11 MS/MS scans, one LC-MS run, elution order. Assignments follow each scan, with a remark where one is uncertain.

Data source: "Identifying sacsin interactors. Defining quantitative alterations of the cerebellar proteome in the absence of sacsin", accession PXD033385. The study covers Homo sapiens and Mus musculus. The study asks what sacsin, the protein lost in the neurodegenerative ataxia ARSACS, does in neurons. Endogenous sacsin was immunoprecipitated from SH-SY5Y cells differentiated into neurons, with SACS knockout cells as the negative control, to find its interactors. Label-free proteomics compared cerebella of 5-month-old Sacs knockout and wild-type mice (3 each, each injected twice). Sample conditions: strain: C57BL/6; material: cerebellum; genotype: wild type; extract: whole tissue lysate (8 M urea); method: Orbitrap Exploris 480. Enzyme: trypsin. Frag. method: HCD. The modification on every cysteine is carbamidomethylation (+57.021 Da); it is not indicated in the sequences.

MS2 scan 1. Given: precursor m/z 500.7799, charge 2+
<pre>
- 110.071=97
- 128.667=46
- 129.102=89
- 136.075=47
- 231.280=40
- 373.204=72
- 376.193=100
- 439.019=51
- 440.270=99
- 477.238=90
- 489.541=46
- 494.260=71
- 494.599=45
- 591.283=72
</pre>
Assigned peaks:
* 477.238 = y5+
Rank 1: KAQVPSTGGR
Estimated probability: 0.60

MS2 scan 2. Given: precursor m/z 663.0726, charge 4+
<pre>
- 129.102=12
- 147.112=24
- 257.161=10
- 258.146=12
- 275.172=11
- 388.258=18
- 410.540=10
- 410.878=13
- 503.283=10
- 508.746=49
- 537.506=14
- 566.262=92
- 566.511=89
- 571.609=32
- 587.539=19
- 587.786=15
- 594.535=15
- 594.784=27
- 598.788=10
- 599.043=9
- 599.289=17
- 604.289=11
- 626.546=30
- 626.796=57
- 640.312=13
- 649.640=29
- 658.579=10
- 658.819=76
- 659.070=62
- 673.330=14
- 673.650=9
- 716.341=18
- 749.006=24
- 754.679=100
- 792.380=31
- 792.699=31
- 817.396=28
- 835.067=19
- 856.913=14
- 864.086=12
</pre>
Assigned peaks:
* 129.102 = y1-H2O+
* 147.112 = y1+
* 257.161 = y2-H2O+
* 258.146 = y2-NH3+
* 275.172 = y2+
* 388.258 = y3+
* 410.540 = b11+++
* 410.878 = b11+++ iso1
* 503.283 = y4+
* 508.746 = b9++
* 571.609 = b15+++
* 649.640 = b17+++
* 658.579 = p-H2O++++
* 658.819 = p-NH3++++
* 659.070 = p-NH3++++ iso1
* 673.330 = b18+++
* 716.341 = b19+++
* 754.679 = b20+++
* 792.380 = b14++
* 817.396 = y14++
* 835.067 = b22+++
* 856.913 = b15++
Rank 1: RRTQSSGQDGRPQEEPHAEDLQK
Estimated probability: 0.90
Monoisotopic mass: 2648.2651 Da

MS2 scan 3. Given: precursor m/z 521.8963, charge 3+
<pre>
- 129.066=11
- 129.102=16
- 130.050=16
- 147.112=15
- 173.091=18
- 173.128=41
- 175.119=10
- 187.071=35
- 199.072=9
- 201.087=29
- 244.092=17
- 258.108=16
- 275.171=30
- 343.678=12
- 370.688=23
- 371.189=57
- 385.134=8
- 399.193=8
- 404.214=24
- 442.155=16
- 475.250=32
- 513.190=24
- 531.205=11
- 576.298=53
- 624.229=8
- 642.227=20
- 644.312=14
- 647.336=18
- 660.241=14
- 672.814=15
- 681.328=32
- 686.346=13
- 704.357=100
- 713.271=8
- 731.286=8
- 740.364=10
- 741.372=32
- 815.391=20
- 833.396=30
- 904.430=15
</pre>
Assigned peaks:
* 129.066 = int(GA)
* 129.102 = y1-H2O+
* 147.112 = y1+
* 173.091 = int(AT)
* 187.071 = int(GE)
* 199.072 = b2-H2O+
* 201.087 = int(AE)
* 244.092 = int(GEG)
* 258.108 = int(EGA)
* 275.171 = y3+
* 343.678 = y8-H2O++
* 385.134 = b4-H2O+
* 404.214 = y4+
* 442.155 = b5-H2O+
* 475.250 = y5+
* 513.190 = b6-H2O+
* 531.205 = b6+
* 576.298 = y6+
* 642.227 = b7-H2O+
* 647.336 = y7+
* 660.241 = b7+
* 686.346 = y8-H2O+
* 704.357 = y8+
* 713.271 = b8-H2O+
* 731.286 = b8+
* 815.391 = y9-H2O+
* 833.396 = y9+
* 904.430 = y10+
Rank 1: ESGEGAEAEGATAEGAK
Estimated probability: 0.99
Monoisotopic mass: 1562.6696 Da

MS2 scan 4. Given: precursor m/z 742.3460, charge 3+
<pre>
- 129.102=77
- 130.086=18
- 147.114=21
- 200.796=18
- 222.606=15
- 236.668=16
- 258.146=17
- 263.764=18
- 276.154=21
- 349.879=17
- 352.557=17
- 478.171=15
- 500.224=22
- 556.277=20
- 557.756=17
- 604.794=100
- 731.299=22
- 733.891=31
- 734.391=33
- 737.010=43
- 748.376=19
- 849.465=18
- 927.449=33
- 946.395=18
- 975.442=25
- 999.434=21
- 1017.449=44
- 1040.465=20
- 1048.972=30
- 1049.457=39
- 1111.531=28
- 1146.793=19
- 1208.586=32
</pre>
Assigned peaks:
* 129.102 = y1-H2O+
* 130.086 = y1-NH3+
* 147.114 = y1+
* 258.146 = y2-H2O+
* 276.154 = y2+
* 500.224 = b9-H2O++
* 557.756 = b10++
* 604.794 = y10++
* 748.376 = y6+
* 975.442 = b17++
* 999.434 = b9-H2O+
* 1017.449 = b9+
* 1040.465 = y18-NH3++
* 1048.972 = y18++
* 1111.531 = y9+
* 1208.586 = y10+
Rank 1: KDEENDSKAPPHELTEEEK
Estimated probability: 0.90
Monoisotopic mass: 2224.0131 Da

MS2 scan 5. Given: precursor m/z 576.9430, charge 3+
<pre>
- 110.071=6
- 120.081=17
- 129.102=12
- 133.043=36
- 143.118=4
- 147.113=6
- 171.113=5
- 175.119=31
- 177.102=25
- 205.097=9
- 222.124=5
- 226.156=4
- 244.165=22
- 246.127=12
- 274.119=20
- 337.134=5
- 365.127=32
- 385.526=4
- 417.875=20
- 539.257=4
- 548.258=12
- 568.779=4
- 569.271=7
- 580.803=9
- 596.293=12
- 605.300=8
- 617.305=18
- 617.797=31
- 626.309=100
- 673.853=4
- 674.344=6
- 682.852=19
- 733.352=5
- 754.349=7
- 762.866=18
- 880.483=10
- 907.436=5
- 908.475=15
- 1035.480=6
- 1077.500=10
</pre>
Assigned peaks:
* 110.071 = immonium H
* 120.081 = immonium F
* 133.043 = immonium C(cam)
* 175.119 = y1+
* 177.102 = a2+
* 205.097 = b2+
* 222.124 = y3-NH3++
* 337.134 = a3+
* 365.127 = b3+
* 568.779 = y9-H2O++
* 569.271 = y9-NH3++
* 617.305 = y10-H2O++
* 617.797 = y10-NH3++
* 626.309 = y10++
* 674.344 = y11-NH3++
* 682.852 = y11++
* 754.349 = y12-NH3++
* 762.866 = y12++
Rank 1: GFCLPPHCSRGERR
Estimated probability: 0.90
Monoisotopic mass: 1727.8097 Da

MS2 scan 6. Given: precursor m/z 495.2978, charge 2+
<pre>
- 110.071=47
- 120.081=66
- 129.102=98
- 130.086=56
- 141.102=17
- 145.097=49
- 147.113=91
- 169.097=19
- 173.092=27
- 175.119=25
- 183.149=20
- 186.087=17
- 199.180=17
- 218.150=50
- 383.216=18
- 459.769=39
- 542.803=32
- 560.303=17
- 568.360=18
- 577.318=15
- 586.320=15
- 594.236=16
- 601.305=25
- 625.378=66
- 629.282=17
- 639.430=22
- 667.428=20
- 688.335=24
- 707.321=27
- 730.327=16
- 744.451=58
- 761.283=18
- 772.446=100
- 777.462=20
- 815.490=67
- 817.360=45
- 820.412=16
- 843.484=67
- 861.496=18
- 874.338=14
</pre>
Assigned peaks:
* 120.081 = immonium F
* 129.102 = y1-H2O+
* 130.086 = y1-NH3+
* 147.113 = y1+
* 218.150 = y2+
* 568.360 = b5+
* 625.378 = b6+
* 744.451 = a7+
* 772.446 = b7+
* 815.490 = a8+
* 843.484 = b8+
Rank 1: VRQALGFAK
Estimated probability: 0.99
Monoisotopic mass: 988.5818 Da

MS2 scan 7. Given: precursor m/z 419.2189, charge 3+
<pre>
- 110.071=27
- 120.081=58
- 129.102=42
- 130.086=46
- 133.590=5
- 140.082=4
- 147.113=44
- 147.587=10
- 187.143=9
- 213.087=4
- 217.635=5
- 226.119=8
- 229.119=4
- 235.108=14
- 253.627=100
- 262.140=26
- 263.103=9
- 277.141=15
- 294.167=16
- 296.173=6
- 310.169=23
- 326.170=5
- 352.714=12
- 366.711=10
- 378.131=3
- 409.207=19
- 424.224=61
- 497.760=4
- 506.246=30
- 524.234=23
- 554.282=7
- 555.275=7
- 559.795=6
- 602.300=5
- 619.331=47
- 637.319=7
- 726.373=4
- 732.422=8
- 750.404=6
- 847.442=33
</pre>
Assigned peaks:
* 110.071 = immonium H
* 120.081 = immonium F
* 129.102 = y1-H2O+
* 130.086 = y1-NH3+
* 147.113 = y1+
* 147.587 = b2++
* 213.087 = int(PD)
* 229.119 = int(DL)
* 235.108 = int(DF-CO)
* 253.627 = b4++
* 262.140 = y2+
* 263.103 = int(DF)
* 277.141 = b2-NH3+
* 294.167 = b2+
* 310.169 = b5++
* 326.170 = int(PDL)
* 366.711 = b6++
* 378.131 = int(DFD)
* 409.207 = y3+
* 424.224 = b7++
* 497.760 = b8++
* 506.246 = b4+
* 524.234 = y4+
* 554.282 = int(PDLID)
* 555.275 = b9++
* 559.795 = y9++
* 602.300 = b5-NH3+
* 619.331 = b5+
* 637.319 = y5+
* 732.422 = b6+
* 750.404 = y6+
* 847.442 = b7+
Rank 1: HRPDLIDFDK
Estimated probability: 0.99
Monoisotopic mass: 1254.6357 Da

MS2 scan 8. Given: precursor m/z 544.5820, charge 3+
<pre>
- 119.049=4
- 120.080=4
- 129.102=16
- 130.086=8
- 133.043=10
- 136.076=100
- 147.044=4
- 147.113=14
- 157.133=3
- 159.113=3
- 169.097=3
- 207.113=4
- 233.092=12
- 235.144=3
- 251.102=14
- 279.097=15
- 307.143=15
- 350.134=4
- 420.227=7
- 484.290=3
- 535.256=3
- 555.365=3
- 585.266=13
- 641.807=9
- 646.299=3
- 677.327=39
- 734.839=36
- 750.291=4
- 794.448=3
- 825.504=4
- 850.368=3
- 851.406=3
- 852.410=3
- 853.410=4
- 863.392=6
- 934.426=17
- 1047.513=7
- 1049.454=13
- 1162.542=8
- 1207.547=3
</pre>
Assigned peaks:
* 129.102 = y1-H2O+
* 130.086 = y1-NH3+
* 133.043 = immonium C(cam)
* 136.076 = immonium Y
* 147.113 = y1+
* 251.102 = a2+
* 279.097 = b2+
* 307.143 = y2+
* 350.134 = b3+
* 420.227 = y3+
* 535.256 = y4+
* 585.266 = y9++
* 641.807 = y10++
* 677.327 = y11++
* 734.839 = y12++
* 850.368 = y7+
Rank 1: YDAIYRGEEDLCK
Estimated probability: 0.99
Monoisotopic mass: 1630.7297 Da

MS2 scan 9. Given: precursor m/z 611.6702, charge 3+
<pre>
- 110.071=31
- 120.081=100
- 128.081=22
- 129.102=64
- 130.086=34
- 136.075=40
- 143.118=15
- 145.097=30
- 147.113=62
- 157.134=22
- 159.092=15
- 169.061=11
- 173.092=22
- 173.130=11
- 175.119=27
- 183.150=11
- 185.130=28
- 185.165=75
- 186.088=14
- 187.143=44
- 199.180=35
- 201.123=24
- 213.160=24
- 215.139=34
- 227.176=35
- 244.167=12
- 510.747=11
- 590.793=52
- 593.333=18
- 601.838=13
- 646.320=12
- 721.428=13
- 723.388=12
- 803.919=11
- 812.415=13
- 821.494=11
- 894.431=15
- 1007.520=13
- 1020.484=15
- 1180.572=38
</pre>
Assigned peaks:
* 129.102 = y1-H2O+
* 130.086 = y1-NH3+
* 136.075 = immonium Y
* 147.113 = y1+
* 199.180 = a2+
* 227.176 = b2+
* 590.793 = y10++
* 803.919 = y14++
* 812.415 = y6+
* 1180.572 = y10+
Rank 1: LLIALEPEAASVYCRK
Estimated probability: 0.90
Monoisotopic mass: 1831.9866 Da

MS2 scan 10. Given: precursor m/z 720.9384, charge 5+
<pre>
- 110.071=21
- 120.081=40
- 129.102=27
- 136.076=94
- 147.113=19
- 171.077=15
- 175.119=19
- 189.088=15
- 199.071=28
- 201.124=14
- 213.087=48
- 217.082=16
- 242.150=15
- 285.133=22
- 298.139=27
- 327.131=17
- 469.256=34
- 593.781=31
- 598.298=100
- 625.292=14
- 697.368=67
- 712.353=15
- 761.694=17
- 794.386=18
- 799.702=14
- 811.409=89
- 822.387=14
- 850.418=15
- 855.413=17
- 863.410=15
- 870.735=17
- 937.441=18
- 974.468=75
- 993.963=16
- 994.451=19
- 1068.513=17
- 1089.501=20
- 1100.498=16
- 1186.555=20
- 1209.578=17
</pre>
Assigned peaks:
* 110.071 = immonium H
* 120.081 = immonium F
* 136.076 = immonium Y
* 175.119 = y1+
* 189.088 = a2+
* 199.071 = b2-H2O+
* 201.124 = int(SI)
* 213.087 = int(PD)
* 217.082 = b2+
* 242.150 = int(LQ)
* 285.133 = int(FH)
* 298.139 = b3-H2O+
* 327.131 = int(NPD)
* 469.256 = y3+
* 593.781 = y9++
* 598.298 = y4+
* 697.368 = y5+
* 794.386 = y6-NH3+
* 811.409 = y6+
* 974.468 = y7+
* 1068.513 = b19-H2O++
* 1089.501 = y8+
* 1186.555 = y9+
Rank 1: ESVLQFHPQANIEAHHDSIM[+15.9949]NPDYNVEFFR
Estimated probability: 0.90
Monoisotopic mass: 3599.6528 Da

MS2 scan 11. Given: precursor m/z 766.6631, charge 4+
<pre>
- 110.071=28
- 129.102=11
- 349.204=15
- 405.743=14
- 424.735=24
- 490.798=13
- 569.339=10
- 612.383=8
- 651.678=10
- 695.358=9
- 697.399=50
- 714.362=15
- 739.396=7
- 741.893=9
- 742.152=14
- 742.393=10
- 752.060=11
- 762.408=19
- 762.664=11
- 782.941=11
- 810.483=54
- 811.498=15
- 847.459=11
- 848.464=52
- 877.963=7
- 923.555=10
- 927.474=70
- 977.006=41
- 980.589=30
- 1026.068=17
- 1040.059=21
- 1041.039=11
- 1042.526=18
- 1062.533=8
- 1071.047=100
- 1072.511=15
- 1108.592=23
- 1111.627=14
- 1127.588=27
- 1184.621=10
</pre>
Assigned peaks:
* 110.071 = immonium H
* 349.204 = b6++
* 405.743 = b7++
* 424.735 = y7++
* 490.798 = b9++
* 569.339 = b5+
* 651.678 = y16+++
* 695.358 = y17+++
* 697.399 = b6+
* 714.362 = y18+++
* 739.396 = b19+++
* 752.060 = y19+++
* 762.408 = p-NH3++++
* 762.664 = p-NH3++++ iso1
* 782.941 = y13++
* 810.483 = b7+
* 847.459 = y14++
* 848.464 = y7+
* 877.963 = b15++
* 923.555 = b8+
* 927.474 = y15++
* 977.006 = y16++
* 980.589 = b9+
* 1040.059 = b18++
* 1042.526 = y17++
* 1062.533 = y18-NH3++
* 1071.047 = y18++
* 1108.592 = b19++
* 1111.627 = b10+
* 1127.588 = y19++
Rank 1: ERVLAQLLGMVCEVRPQVHPNYRVTV
Estimated probability: 0.90
Monoisotopic mass: 3062.6270 Da